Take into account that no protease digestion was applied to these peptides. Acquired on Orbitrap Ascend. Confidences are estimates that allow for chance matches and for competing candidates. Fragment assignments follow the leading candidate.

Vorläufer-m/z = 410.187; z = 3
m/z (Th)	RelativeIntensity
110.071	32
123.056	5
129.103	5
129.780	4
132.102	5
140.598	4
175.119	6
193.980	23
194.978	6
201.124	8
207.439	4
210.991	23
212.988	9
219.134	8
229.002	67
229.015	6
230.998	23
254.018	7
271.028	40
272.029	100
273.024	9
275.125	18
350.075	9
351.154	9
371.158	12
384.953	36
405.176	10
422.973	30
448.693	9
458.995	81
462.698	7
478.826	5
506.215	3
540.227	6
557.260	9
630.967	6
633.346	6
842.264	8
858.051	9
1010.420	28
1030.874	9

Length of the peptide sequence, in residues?
Length: 11 residues.

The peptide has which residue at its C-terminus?
That is leucine or isoleucine (L/I).

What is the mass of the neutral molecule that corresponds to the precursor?
It is 1227.539 Da, since (m/z − 1.00728) × 3 gives that value.

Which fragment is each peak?
132.102: y1
219.134: y2
275.125: b2
557.260: b5
405.176: b7^2
448.693: b8^2
1010.420: b9
201.124: y2-H2O
371.158: b3-H2O
540.227: b5-NH3
110.071: immonium H

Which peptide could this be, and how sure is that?
1. HHNPAHDSNSL, probability 0.99